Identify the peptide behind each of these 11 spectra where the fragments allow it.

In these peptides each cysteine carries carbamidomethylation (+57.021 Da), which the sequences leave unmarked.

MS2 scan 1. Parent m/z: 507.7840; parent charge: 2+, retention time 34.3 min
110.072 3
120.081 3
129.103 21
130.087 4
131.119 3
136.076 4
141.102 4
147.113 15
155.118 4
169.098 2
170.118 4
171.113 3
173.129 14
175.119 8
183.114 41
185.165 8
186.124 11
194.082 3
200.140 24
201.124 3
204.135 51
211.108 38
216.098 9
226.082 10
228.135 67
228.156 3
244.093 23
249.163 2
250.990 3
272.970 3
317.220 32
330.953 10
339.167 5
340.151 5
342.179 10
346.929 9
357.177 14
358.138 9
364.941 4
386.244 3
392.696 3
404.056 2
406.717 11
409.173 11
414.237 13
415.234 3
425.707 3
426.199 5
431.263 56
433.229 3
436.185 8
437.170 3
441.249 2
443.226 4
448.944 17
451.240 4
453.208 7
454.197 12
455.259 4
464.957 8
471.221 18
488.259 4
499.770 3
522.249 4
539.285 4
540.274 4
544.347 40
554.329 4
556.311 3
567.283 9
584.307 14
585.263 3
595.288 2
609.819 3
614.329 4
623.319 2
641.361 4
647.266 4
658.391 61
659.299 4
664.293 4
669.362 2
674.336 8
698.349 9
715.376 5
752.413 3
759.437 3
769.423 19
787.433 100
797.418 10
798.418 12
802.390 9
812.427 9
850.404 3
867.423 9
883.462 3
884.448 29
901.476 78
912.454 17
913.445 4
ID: LNENINLGK
Conf.: 0.99
Other possibilities: n/a
Mods: none; Mass error: +2.8 ppm; Bond coverage: 8 of 8; Order taken from the database: none
Peak assignments:
147.113 y_1
204.135 y_2
317.220 y_3
431.263 y_4
544.347 y_5
658.391 y_6
787.433 y_7
901.476 y_8
451.240 y_8++
228.135 b_2
357.177 b_3
471.221 b_4
584.307 b_5
698.349 b_6
129.103 y_1-H2O
130.087 y_1-NH3
186.124 y_2-H2O
414.237 y_4-NH3
641.361 y_6-NH3
769.423 y_7-H2O
883.462 y_8-H2O
884.448 y_8-NH3
211.108 b_2-NH3
339.167 b_3-H2O
340.151 b_3-NH3
453.208 b_4-H2O
454.197 b_4-NH3
567.283 b_5-NH3
200.140 a_2
443.226 a_4
556.311 a_5
171.113 internal LG
216.098 internal NE-CO
226.082 internal NE-H2O
244.093 internal NE
342.179 internal NIN
358.138 internal NEN
455.259 internal NINL

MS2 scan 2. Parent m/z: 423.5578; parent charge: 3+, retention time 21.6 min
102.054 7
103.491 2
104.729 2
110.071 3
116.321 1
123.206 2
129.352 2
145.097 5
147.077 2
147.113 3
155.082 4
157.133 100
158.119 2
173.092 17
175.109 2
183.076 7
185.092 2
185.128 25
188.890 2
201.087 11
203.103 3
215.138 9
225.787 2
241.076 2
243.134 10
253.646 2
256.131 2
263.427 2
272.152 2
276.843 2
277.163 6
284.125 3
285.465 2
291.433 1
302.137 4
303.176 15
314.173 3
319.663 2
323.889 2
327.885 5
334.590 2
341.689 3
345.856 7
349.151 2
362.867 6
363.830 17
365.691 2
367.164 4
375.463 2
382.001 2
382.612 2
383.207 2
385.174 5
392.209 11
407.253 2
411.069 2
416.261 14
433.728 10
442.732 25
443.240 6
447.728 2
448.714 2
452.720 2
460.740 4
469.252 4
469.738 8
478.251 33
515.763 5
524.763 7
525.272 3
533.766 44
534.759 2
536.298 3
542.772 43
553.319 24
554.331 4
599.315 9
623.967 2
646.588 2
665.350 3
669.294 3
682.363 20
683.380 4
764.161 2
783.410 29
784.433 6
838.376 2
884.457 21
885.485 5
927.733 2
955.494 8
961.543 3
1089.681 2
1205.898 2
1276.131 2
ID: ALEATTEHIRQ
Conf.: 0.99
Other possibilities: n/a
Mods: none; Mass error: -0.4 ppm; Bond coverage: 10 of 10; Order taken from the database: none
Peak assignments:
147.077 y_1
303.176 y_2
416.261 y_3
553.319 y_4
277.163 y_4++
682.363 y_5
341.689 y_5++
783.410 y_6
392.209 y_6++
884.457 y_7
442.732 y_7++
955.494 y_8
478.251 y_8++
542.772 y_9++
599.315 y_10++
185.128 b_2
314.173 b_3
536.298 y_4-NH3
383.207 y_6-H2O++
433.728 y_7-H2O++
469.738 y_8-NH3++
533.766 y_9-H2O++
157.133 a_2
145.097 internal AT-CO
155.082 internal AT-H2O
173.092 internal AT
175.109 internal TT-CO
183.076 internal EA-H2O
185.092 internal TT-H2O
201.087 internal EA
203.103 internal TT
215.138 internal LE-CO
243.134 internal LE
284.125 internal EAT-H2O
302.137 internal EAT
407.253 internal HIR
102.054 E immonium
110.071 H immonium

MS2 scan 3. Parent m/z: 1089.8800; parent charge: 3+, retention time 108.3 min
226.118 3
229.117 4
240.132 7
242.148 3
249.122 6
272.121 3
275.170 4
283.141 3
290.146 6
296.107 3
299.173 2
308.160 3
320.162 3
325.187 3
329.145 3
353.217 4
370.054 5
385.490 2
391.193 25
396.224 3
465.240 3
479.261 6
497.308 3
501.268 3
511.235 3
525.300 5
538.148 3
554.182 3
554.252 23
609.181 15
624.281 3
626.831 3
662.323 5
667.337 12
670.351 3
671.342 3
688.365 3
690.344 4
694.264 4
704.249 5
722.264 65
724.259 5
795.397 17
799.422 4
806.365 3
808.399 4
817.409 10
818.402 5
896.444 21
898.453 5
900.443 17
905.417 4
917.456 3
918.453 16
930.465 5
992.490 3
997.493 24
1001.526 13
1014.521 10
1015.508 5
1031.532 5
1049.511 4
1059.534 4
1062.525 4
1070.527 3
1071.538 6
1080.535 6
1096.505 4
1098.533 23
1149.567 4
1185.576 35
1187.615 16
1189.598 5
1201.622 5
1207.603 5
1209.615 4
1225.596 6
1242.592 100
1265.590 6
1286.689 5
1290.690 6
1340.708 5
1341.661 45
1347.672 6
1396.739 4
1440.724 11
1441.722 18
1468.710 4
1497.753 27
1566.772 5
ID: [Acetyl]-KGCPAALPLSNLYETLGVVGSTTTQLYTDR
Conf.: 0.75
Other possibilities: K[Acetyl]GCPAALPLSNLYETLGVVGSTTTQLYTDR (0.15)
Peak assignments for the leading candidate:
290.146 y_2
391.193 y_3
554.252 y_4
667.337 y_5
795.397 y_6
896.444 y_7
997.493 y_8
1098.533 y_9
1185.576 y_10
1242.592 y_11
1341.661 y_12
671.342 y_12++
1440.724 y_13
1497.753 y_14
1080.535 y_9-H2O
662.323 y_12-H2O++
1207.603 y_22-NH3++
240.132 internal PAA
242.148 internal QL
353.217 internal PAAL
525.300 internal PLSNL
688.365 internal PLSNLY
1441.722 y_13 isotope

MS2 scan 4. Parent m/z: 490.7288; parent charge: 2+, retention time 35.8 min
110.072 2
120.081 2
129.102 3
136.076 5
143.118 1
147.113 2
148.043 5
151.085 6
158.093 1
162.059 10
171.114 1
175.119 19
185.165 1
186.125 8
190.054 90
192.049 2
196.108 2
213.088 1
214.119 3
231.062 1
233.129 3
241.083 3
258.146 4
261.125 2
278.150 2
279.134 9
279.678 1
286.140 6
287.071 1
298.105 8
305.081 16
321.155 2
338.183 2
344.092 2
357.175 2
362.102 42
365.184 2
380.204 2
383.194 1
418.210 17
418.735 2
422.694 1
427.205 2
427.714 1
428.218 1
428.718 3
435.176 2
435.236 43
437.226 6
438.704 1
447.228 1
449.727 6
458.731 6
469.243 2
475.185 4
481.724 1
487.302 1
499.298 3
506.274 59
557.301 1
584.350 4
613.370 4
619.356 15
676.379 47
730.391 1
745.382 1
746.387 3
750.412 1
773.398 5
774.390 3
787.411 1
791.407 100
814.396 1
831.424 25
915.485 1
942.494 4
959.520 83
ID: [Acetyl]-M[Oxidation]DGLAPYR
Conf.: 0.99
Other possibilities: n/a
Mods: acetylation on the N-terminus and oxidation on M1; Mass error: -0.3 ppm; Bond coverage: 7 of 7; Order taken from the database: none
Peak assignments:
175.119 y_1
338.183 y_2
435.236 y_3
506.274 y_4
619.356 y_5
676.379 y_6
791.407 y_7
190.054 b_1
305.081 b_2
362.102 b_3
475.185 b_4
158.093 y_1-NH3
321.155 y_2-NH3
418.210 y_3-NH3
773.398 y_7-H2O
241.083 b_2-CH4SO
287.071 b_2-H2O
298.105 b_3-CH4SO
344.092 b_3-H2O
162.059 a_1
458.731 p-CH4SO++
481.724 p-H2O++
143.118 internal GL-CO
171.114 internal GL
233.129 internal PY-CO
261.125 internal PY
286.140 internal DGL
357.175 internal DGLA
136.076 Y immonium

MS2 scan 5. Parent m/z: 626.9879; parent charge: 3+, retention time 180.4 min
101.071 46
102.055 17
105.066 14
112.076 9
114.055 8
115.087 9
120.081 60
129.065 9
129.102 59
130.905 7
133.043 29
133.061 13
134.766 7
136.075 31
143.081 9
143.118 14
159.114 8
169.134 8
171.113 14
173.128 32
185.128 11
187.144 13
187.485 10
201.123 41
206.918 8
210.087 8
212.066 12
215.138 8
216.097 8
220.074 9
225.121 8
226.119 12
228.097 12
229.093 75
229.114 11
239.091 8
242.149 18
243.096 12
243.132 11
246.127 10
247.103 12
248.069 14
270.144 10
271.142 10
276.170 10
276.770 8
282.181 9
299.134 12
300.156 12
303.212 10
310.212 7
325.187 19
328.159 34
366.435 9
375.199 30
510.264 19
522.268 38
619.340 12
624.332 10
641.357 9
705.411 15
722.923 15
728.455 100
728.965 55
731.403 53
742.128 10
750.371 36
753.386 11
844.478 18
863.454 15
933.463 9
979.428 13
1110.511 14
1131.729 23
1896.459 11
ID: NNVSLLQSCIDLFKNN
Conf.: 0.99
Other possibilities: n/a
Mods: only the fixed ones; Mass error: +6.0 ppm; Bond coverage: 10 of 15; Order taken from the database: S4-L6, S8-C9, D11-L12
Peak assignments:
133.061 y_1
247.103 y_2
375.199 y_3
522.268 y_4
750.371 y_6
863.454 y_7
1110.511 y_9
229.093 b_2
328.159 b_3
641.357 b_6
212.066 b_2-NH3
510.264 b_5-H2O
624.332 b_6-NH3
101.071 Q immonium
120.081 F immonium
133.043 C(cam) immonium

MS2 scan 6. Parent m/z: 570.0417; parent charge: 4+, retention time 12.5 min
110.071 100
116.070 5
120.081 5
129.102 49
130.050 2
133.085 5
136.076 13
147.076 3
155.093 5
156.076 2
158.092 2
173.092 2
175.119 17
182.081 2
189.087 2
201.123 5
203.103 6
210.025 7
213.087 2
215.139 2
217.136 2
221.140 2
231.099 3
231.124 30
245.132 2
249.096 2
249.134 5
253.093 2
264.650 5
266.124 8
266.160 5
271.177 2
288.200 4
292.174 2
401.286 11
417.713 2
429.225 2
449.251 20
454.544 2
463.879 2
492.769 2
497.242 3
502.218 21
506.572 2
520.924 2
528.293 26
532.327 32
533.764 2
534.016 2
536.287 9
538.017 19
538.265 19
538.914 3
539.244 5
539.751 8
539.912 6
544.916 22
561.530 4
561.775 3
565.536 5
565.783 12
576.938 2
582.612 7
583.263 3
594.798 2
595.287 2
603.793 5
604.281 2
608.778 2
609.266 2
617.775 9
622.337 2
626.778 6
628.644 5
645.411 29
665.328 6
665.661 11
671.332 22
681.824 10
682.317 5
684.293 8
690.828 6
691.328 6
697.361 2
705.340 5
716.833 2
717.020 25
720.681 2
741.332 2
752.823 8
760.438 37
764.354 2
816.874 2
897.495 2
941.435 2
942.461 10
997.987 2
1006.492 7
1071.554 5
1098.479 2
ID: KHQSLRPDEDSSHDLMLLR
Conf.: 0.99
Other possibilities: n/a
Mods: none; Mass error: +2.0 ppm; Bond coverage: 13 of 18; Order taken from the database: S4-R6, P7-D10
Peak assignments:
175.119 y_1
288.200 y_2
401.286 y_3
532.327 y_4
645.411 y_5
760.438 y_6
897.495 y_7
449.251 y_7++
492.769 y_8++
1071.554 y_9
536.287 y_9++
764.354 y_13++
942.461 y_16++
628.644 y_16+++
1006.492 y_17++
671.332 y_17+++
717.020 y_18+++
538.017 y_18++++
266.160 b_2
603.793 b_10++
690.828 b_12++
506.572 b_13+++
816.874 b_14++
544.916 b_14+++
582.612 b_15+++
158.092 y_1-NH3
271.177 y_2-NH3
997.987 y_17-NH3++
249.134 b_2-NH3
594.798 b_10-H2O++
595.287 b_10-NH3++
681.824 b_12-H2O++
682.317 b_12-NH3++
565.536 p-H2O++++
565.783 p-NH3++++
201.123 internal SL
213.087 internal PD
217.136 internal LM-CO
245.132 internal LM
253.093 internal HD
266.124 internal HQ
110.071 H immonium
538.265 y_18++++ isotope
691.328 b_12++ isotope

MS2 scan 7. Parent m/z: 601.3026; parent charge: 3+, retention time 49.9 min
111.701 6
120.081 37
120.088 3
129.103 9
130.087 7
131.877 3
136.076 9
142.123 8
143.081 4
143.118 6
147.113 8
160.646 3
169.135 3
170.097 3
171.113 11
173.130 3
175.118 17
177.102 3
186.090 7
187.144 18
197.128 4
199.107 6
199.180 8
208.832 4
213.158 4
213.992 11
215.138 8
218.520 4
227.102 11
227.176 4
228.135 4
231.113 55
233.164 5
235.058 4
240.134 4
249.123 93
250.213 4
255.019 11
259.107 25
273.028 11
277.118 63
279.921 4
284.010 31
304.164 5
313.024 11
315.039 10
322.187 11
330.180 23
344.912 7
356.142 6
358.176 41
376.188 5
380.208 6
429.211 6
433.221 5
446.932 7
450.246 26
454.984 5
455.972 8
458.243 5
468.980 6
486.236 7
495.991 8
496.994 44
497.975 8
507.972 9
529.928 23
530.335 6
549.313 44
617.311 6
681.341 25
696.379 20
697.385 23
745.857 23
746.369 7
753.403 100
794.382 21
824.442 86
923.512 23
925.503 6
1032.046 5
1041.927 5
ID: PYGQ[Deamidated]REFVAGFVQFR
Conf.: 0.85
Other possibilities: PYGQREFVAGFVQFR with an M+1 precursor (0.10)
Mods: deamidation on Q4; Mass error: -4.9 ppm; Bond coverage: 8 of 14; Order taken from the database: P1-F7
Peak assignments for the leading candidate:
175.118 y_1
322.187 y_2
450.246 y_3
549.313 y_4
696.379 y_5
753.403 y_6
824.442 y_7
923.512 y_8
433.221 y_3-NH3
228.135 internal VAG
304.164 internal GFV
358.176 internal EFV-H2O
376.188 internal EFV
120.081 F immonium
136.076 Y immonium

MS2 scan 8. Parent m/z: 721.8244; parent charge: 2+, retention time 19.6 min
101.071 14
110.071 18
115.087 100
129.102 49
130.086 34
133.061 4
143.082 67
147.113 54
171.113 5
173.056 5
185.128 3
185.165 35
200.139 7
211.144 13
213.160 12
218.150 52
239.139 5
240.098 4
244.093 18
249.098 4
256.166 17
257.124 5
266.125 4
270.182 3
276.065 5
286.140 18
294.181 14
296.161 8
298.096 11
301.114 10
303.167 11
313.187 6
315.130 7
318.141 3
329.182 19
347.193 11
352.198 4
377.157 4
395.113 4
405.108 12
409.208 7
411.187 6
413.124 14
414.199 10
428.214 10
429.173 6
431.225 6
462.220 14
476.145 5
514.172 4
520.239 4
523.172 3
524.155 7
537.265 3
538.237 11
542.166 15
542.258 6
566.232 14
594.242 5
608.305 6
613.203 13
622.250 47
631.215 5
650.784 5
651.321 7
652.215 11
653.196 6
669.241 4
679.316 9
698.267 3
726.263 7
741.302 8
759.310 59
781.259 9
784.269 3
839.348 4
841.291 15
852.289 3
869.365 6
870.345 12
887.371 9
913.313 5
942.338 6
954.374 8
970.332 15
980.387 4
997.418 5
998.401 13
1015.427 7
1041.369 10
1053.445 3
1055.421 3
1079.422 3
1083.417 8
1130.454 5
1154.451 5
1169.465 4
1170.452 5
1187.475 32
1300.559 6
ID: [Carbamyl]-VLGDQQHCDEAK
Conf.: 0.99
Other possibilities: n/a
Mods: carbamylation on the N-terminus; Mass error: +6.0 ppm; Bond coverage: 11 of 11; Order taken from the database: none
Peak assignments:
147.113 y_1
218.150 y_2
347.193 y_3
462.220 y_4
622.250 y_5
759.310 y_6
887.371 y_7
1015.427 y_8
1130.454 y_9
1187.475 y_10
594.242 y_10++
1300.559 y_11
650.784 y_11++
143.082 b_1
256.166 b_2
313.187 b_3
428.214 b_4
129.102 y_1-H2O
130.086 y_1-NH3
200.139 y_2-H2O
329.182 y_3-H2O
741.302 y_6-H2O
869.365 y_7-H2O
870.345 y_7-NH3
997.418 y_8-H2O
998.401 y_8-NH3
1169.465 y_10-H2O
1170.452 y_10-NH3
1079.422 b_9-NH3
115.087 a_1
171.113 internal LG
173.056 internal GD
244.093 internal DQ
257.124 internal QQ
266.125 internal QH
276.065 internal CD
286.140 internal LGD
298.096 internal HC
301.114 internal GDQ
405.108 internal CDE
413.124 internal HCD
414.199 internal LGDQ
429.173 internal GDQQ
476.145 internal CDEA
542.166 internal HCDE
101.071 Q immonium
110.071 H immonium

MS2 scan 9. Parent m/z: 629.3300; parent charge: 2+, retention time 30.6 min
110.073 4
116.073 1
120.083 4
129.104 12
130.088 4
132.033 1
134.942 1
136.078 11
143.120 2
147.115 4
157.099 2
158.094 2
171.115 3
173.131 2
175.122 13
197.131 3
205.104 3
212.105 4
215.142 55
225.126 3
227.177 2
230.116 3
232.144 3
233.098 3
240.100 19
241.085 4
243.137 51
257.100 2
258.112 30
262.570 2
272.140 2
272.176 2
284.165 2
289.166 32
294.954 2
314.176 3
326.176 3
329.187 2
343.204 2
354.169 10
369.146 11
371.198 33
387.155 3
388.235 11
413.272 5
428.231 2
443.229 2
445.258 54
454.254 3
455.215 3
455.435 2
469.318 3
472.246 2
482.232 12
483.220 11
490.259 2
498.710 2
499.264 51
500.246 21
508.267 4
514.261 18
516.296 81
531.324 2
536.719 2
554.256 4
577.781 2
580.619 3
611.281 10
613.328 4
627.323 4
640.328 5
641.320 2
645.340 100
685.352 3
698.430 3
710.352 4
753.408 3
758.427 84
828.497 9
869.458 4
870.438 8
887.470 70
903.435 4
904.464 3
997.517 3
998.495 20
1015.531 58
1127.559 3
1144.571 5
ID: LEQELEAGVGGR
Conf.: 0.99
Other possibilities: n/a
Mods: none; Mass error: +7.4 ppm; Bond coverage: 11 of 11; Order taken from the database: none
Peak assignments:
175.122 y_1
232.144 y_2
289.166 y_3
388.235 y_4
445.258 y_5
516.296 y_6
645.340 y_7
758.427 y_8
887.470 y_9
1015.531 y_10
508.267 y_10++
1144.571 y_11
243.137 b_2
371.198 b_3
500.246 b_4
613.328 b_5
870.438 b_8
158.094 y_1-NH3
272.140 y_3-NH3
428.231 y_5-NH3
627.323 y_7-H2O
869.458 y_9-H2O
997.517 y_10-H2O
998.495 y_10-NH3
1127.559 y_11-NH3
225.126 b_2-H2O
354.169 b_3-NH3
482.232 b_4-H2O
483.220 b_4-NH3
215.142 a_2
343.204 a_3
472.246 a_4
129.104 internal GV-CO
157.099 internal GV
230.116 internal EQ-CO
240.100 internal EQ-H2O
258.112 internal EQ
314.176 internal LEA
369.146 internal EQE-H2O
387.155 internal EQE

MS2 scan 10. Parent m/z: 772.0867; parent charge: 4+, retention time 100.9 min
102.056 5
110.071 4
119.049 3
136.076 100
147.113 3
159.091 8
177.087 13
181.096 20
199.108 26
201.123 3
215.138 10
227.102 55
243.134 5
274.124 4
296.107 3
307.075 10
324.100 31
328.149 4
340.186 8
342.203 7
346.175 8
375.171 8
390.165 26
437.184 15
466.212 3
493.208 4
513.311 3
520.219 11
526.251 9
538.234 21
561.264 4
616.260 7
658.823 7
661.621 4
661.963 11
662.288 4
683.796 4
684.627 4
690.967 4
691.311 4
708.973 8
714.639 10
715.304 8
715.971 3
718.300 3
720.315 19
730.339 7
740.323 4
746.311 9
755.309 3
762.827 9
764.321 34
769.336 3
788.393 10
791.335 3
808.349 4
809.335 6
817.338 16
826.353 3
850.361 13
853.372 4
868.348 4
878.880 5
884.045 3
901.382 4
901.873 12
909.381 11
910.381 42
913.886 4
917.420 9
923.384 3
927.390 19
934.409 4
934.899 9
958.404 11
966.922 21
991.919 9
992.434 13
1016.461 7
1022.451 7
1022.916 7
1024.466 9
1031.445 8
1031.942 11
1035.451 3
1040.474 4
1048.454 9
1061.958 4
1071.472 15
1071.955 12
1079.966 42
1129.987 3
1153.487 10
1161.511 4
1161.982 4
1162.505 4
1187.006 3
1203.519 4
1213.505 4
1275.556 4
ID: YCLTPEYPELGEPAHN[Deamidated]HHAHNYYNSA
Conf.: 0.70
Other possibilities: YCLTPEYPELGEPAHNHHAHNYYN[Deamidated]SA (0.15); YCLTPEYPELGEPAHNHHAHN[Deamidated]YYNSA (0.10)
Peak assignments for the leading candidate:
177.087 y_2
868.348 y_7
1213.505 y_10
817.338 y_14++
910.381 y_16++
966.922 y_17++
1031.445 y_18++
1079.966 y_19++
720.315 y_19+++
1161.511 y_20++
691.311 y_24++++
324.100 b_2
437.184 b_3
538.234 b_4
764.321 b_6
927.390 b_7
1153.487 b_9
808.349 y_14-H2O++
901.382 y_16-H2O++
901.873 y_16-NH3++
958.404 y_17-NH3++
1022.451 y_18-H2O++
1022.916 y_18-NH3++
1071.472 y_19-NH3++
520.219 b_4-H2O
746.311 b_6-H2O
909.381 b_7-H2O
296.107 a_2
181.096 internal TP-H2O
199.108 internal TP
215.138 internal LT
227.102 internal PE
243.134 internal EL
274.124 internal CL
328.149 internal TPE
340.186 internal PEL
375.171 internal CLT
390.165 internal PEY
526.251 internal PELGE
616.260 internal PEYPE
102.056 E immonium
110.071 H immonium
136.076 Y immonium
1031.942 y_18++ isotope

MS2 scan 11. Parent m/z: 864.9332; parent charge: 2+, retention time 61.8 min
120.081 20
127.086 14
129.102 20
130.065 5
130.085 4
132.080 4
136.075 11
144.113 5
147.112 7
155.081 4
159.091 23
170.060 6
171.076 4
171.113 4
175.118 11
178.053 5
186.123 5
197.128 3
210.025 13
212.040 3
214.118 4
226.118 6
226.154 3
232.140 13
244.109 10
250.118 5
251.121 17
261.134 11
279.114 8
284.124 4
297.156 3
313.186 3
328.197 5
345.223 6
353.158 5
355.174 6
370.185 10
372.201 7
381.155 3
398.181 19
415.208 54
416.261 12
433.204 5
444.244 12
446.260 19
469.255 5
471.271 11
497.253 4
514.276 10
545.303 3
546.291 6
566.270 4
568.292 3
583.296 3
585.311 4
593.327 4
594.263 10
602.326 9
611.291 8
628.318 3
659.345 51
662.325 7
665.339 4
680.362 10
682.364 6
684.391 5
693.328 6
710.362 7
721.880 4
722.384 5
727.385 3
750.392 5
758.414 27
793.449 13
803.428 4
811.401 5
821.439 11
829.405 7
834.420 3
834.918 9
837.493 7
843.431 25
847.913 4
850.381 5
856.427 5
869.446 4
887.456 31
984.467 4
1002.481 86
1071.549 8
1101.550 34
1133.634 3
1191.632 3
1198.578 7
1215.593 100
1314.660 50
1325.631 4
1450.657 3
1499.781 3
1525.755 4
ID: [Carbamyl]-WGKVNVDEVGGEALGR
Conf.: 0.99
Other possibilities: n/a
Mods: carbamylation on the N-terminus; Mass error: -4.2 ppm; Bond coverage: 15 of 15; Order taken from the database: none
Peak assignments:
175.118 y_1
232.140 y_2
345.223 y_3
416.261 y_4
545.303 y_5
602.326 y_6
659.345 y_7
758.414 y_8
887.456 y_9
1002.481 y_10
1101.550 y_11
1215.593 y_12
1314.660 y_13
721.880 y_14++
1499.781 y_15
750.392 y_15++
415.208 b_3
514.276 b_4
628.318 b_5
727.385 b_6
328.197 y_3-NH3
869.446 y_9-H2O
984.467 y_10-H2O
398.181 b_3-NH3
497.253 b_4-NH3
611.291 b_5-NH3
710.362 b_6-NH3
856.427 p-NH3++
171.113 internal LG
186.123 internal GK
214.118 internal VN
313.186 internal VNV
159.091 W immonium
722.384 y_14++ isotope

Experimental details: Organism: Homo sapiens. MS/MS fragmentation: HCD.